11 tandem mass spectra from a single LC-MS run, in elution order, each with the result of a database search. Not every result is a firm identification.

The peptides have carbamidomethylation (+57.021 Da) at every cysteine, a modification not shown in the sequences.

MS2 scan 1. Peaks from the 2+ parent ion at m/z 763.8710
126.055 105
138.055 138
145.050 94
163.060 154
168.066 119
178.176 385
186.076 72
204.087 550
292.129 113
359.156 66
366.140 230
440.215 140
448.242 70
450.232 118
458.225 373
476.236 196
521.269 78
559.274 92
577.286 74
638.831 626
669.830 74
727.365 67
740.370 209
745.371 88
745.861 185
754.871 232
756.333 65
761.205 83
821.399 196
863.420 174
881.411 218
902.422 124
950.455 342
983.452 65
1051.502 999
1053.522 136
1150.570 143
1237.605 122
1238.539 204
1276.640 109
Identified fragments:
- y4, 450.232
- y5 +A, 521.269
- y8 +VNQ(+0.98), 863.420
- y9 +S, 950.455
- y10 +T, 1051.502
- y11 +V, 1150.570
- y12 +S, 1237.605
- y13 2+ +T, 669.830
- b5, 476.236
- b6 +T, 577.286
- b4-H2O, 359.156
- b5-H2O, 458.225
- b6-H2O, 559.274
- b8-H2O, 745.371
- a5, 448.242
- parent-H2O 2+, 754.871
Candidate: TSTSVTSVNQ(+0.98)ASTSR
Match probability: 0.50
Lower-ranked matches: TSTSVTSVN(+0.98)QASTSR - 0.50
Neutral mass: 1525.727 Da

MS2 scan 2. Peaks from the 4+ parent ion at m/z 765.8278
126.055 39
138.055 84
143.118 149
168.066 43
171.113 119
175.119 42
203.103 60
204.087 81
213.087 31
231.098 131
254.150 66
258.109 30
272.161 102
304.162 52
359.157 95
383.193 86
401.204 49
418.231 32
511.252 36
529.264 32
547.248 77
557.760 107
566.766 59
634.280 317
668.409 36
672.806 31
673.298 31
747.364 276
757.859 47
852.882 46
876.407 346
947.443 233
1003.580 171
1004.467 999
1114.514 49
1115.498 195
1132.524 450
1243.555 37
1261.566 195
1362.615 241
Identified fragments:
- y9, 1114.514
- y9 2+, 557.760
- y10 +E, 1243.555
- y11 2+ +T, 672.806
- y13 2+ +IG, 757.859
Candidate: HDNEDTASASEGSNMIGTEETNFDRGYI
Match probability: 0.60
Neutral mass: 3059.282 Da

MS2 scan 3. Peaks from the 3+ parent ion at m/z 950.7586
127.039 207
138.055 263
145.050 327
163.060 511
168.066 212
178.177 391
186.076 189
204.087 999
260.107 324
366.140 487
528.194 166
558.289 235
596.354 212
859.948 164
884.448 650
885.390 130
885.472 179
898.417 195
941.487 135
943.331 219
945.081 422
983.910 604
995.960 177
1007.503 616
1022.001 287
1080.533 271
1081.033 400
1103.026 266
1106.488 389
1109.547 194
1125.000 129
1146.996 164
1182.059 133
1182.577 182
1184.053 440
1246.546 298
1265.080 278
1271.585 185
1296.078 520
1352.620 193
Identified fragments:
- y5, 558.289
- y8 +PQT, 884.448
- y17 2+, 995.960
- y19 2+ +EE, 1125.000
- y21 2+ +DQ, 1246.546
- y22 2+ +V, 1296.078
- b2 +MQ, 260.107
- b16 2+, 983.910
- b19 2+ +PQT, 1146.996
- parent-NH3 3+, 945.081
Candidate: MQVDQEEPHTEEQQ(+0.98)QQPQTPAENK
Match probability: 0.25
Lower-ranked matches: MQVDQEEPHTEEQ(+0.98)QQQPQTPAENK - 0.25; MQVDQEEPHTEEQQQQ(+0.98)PQTPAENK - 0.20; MQVDQEEPHTEEQQQ(+0.98)QPQTPAENK - 0.15
Neutral mass: 2849.254 Da

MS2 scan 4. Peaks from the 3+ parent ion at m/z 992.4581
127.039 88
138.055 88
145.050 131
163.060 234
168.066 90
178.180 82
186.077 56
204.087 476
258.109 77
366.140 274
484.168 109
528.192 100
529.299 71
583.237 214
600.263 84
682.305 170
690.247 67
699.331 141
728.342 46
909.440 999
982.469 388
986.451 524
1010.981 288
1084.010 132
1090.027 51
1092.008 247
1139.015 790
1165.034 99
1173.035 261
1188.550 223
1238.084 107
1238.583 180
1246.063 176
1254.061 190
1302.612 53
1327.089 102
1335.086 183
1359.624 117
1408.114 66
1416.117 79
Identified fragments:
- b13-H2O, 1238.583
- parent-NH3 3+, 986.451
Candidate: GSLSKGHETSGNTDHSTENACLTEGKEK with an M+1 precursor
Match probability: 0.55
Neutral mass: 2974.352 Da (M+1 peak)

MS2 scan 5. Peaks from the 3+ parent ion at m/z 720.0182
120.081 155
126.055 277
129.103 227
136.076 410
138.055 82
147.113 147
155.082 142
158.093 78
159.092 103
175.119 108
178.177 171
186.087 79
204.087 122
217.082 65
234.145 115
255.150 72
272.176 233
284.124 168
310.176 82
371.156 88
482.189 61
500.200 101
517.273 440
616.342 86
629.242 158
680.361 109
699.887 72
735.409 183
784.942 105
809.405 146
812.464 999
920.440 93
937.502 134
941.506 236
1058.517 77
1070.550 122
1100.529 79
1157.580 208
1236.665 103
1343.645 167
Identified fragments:
- y1 +K, 147.113
- y2 +S, 234.145
- y6, 680.361
- y7 +E, 809.405
- y9 +YQ, 1100.529
- b10, 1058.517
- y1-H2O, 129.103
- y8-NH3, 920.440
- b2-H2O 2+, 120.081
- immonium Y, 136.076
Candidate: KQTIEN(+0.98)SQGAYQEAFDISK
Match probability: 0.40
Lower-ranked matches: KQTIENSQ(+0.98)GAYQEAFDISK - 0.25; KQ(+0.98)TIENSQGAYQEAFDISK - 0.25
Neutral mass: 2157.033 Da

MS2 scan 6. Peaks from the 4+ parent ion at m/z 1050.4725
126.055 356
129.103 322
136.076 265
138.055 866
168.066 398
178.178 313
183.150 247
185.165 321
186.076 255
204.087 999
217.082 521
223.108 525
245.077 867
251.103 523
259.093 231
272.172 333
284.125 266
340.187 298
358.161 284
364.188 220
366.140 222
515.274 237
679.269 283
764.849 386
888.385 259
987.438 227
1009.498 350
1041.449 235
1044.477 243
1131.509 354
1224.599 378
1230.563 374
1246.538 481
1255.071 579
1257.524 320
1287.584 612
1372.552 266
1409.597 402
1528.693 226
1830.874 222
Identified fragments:
- y16, 1830.874
- y22 2+, 1255.071
- b2 +DE, 245.077
- b3 +L, 358.161
- b11, 1230.563
- y1-H2O, 129.103
- y22-NH3 2+, 1246.538
- a2, 217.082
- internal PEG, 284.125
- internal PEGEEH, 679.269
Candidate: DELTDLDQSNVTEETPEGEEHPVADTEN(+0.98)KENEVEEVK
Match probability: 0.25
Lower-ranked matches: DELTDLDQSNVTEETPEGEEHPVADTENKEN(+0.98)EVEEVK - 0.25
Neutral mass: 4197.861 Da

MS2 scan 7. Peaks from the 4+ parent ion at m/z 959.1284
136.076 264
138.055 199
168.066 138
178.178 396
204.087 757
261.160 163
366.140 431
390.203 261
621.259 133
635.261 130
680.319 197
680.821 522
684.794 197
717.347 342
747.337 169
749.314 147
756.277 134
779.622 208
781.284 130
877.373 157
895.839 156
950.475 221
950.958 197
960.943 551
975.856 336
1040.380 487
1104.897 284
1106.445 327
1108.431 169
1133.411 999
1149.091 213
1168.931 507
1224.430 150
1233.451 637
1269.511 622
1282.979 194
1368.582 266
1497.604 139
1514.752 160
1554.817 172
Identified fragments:
- y14 2+, 895.839
- y15 2+ +C, 975.856
- y16 2+ +E, 1040.380
- y17 2+ +E, 1104.897
- y18 2+ +G, 1133.411
- y19 2+ +A, 1168.931
- y19 3+, 779.622
- y20 2+ +E, 1233.451
- y21 2+ +V, 1282.979
- b2 +LF, 261.160
- b3 +E, 390.203
- b6 +PTE, 717.347
- b7 +C, 877.373
- b10 +GN(+0.98)G, 1106.445
- b11 +Y, 1269.511
- b12 +V, 1368.582
- y12-H2O 2+, 749.314
- immonium Y, 136.076
Candidate: LFEPTECGN(+0.98)GYVEAGEECDCGFHVECYGVCCK
Match probability: 0.85
Modified residues: deamidation on N9; Mass error: +7.6 ppm; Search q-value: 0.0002; Neutral mass: 3832.484 Da

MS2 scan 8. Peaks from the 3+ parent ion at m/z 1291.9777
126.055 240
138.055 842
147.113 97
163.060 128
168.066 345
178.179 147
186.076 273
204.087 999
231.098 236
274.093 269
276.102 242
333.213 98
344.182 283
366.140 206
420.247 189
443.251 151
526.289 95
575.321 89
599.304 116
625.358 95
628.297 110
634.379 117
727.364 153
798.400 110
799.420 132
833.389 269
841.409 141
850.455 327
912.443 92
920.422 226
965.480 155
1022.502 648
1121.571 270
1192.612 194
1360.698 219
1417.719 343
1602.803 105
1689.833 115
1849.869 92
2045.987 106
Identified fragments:
- y1 +K, 147.113
- y3 +SV, 333.213
- y4 +S, 420.247
- y6 +TL, 634.379
- y8 +SE, 850.455
- y9 +N(+0.98), 965.480
- y10 +G, 1022.502
- y11 +V, 1121.571
- y12 +A, 1192.612
- y14 +PA, 1360.698
- y15 +G, 1417.719
- y18 +GGA, 1602.803
- y19 +S, 1689.833
- y20 +C, 1849.869
- y22 +PV, 2045.987
- b2 +TE, 231.098
- b3 +L, 344.182
- b4 +V, 443.251
- b6-H2O, 599.304
- b8-H2O, 799.420
- internal PVTSEN, 628.297
Candidate: TELVSSVTVAPVTSENVNPVCSGGAGPAAVGN(+0.98)SETLSSVK with an M+1 precursor
Match probability: 0.50
Lower-ranked matches: TELVSSVTVAPVTSEN(+0.98)VNPVCSGGAGPAAVGN(+0.98)SETLSSVK - 0.20; TELVSSVTVAPVTSENVN(+0.98)PVCSGGAGPAAVGN(+0.98)SETLSSVK - 0.15
Neutral mass: 3872.911 Da (M+1 peak)

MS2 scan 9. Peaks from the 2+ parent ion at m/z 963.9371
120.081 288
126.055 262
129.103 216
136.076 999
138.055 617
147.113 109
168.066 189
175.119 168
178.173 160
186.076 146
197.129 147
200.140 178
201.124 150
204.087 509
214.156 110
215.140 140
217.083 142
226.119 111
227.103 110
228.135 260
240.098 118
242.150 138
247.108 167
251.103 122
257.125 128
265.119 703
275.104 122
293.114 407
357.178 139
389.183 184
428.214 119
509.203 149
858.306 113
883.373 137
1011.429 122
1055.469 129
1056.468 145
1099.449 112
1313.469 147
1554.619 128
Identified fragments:
- b2 +EY, 293.114
- b7, 858.306
- b11, 1313.469
- b13 +IQ, 1554.619
- b2-H2O, 275.104
- a2, 265.119
- immonium Y, 136.076
Candidate: EYYSEADASHCIQQIL
Match probability: 0.55
Neutral mass: 1925.860 Da

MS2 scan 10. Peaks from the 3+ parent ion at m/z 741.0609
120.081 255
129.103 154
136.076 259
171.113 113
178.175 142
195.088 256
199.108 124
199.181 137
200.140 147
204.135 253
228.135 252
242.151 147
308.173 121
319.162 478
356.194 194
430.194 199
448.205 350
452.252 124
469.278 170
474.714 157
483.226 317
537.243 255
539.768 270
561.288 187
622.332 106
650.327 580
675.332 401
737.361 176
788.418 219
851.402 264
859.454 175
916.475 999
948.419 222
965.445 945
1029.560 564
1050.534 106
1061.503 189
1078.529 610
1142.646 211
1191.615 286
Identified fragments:
- y2 +GK, 204.135
- y3 +N(+0.98), 319.162
- y4 +E, 448.205
- y5 +I, 561.288
- y6 +N, 675.332
- y7 +I, 788.418
- y8 +A, 859.454
- y9 +G, 916.475
- y10 +I, 1029.560
- y11 +L, 1142.646
- b2 +GH, 195.088
- b3 +L, 308.173
- b5 +DN, 537.243
- b6 +I, 650.327
- b7 +S, 737.361
- b8 +N, 851.402
- b9 +N, 965.445
- b9 2+, 483.226
- b10 +L, 1078.529
- b10 2+, 539.768
- b11 +L, 1191.615
- y1-H2O, 129.103
- y4-H2O, 430.194
- b9-NH3, 948.419
- b9-NH3 2+, 474.714
- b10-NH3, 1061.503
- a6, 622.332
- a10, 1050.534
- internal IG, 171.113
- internal NI-CO, 200.140
- internal NI, 228.135
- internal IGA, 242.151
- internal GAIN, 356.194
Candidate: GHLDNISNNLLIGAINIEN(+0.98)GK with an M+1 precursor
Match probability: 0.90
Modified residues: deamidation on N19; Neutral mass: 2220.161 Da (M+1 peak)

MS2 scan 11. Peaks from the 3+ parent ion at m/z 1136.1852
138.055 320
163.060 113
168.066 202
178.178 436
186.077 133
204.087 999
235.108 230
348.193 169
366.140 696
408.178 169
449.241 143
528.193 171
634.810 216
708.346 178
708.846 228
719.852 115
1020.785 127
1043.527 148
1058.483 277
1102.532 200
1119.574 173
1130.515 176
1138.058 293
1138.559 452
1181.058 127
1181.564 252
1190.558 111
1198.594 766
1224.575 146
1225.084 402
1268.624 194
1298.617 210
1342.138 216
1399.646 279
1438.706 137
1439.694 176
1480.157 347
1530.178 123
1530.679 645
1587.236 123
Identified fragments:
- y11, 1268.624
- y11 2+, 634.810
- y12 2+ +F, 708.346
- y20 2+, 1102.532
- y21 2+ +A, 1138.058
- y22 2+ +S, 1181.564
- y23 2+ +S, 1225.084
- y24 2+ +F, 1298.617
- y25 2+ +S, 1342.138
- y26 2+ +D, 1399.646
- y28 2+ +TC, 1530.178
- b2 +AY, 235.108
- b3 +I, 348.193
- b4 +T, 449.241
- parent-NH3 3+, 1130.515
- y12 2+ 13C, 708.846
- y21 2+ 13C, 1138.559
Candidate: AYITCDSFSSATESTAAN(+0.98)IFPVLEDHTSENK
Match probability: 0.75
Neutral mass: 3405.534 Da

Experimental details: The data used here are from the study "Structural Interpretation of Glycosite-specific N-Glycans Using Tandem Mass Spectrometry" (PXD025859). Conditions of this sample: organism: Mus musculus; material: brain; treatment: hexosaminidase. The protein sample was treated with trypsin for digestion. The fragmentation method was HCD, and the measurements were made on Orbitrap Fusion Lumos.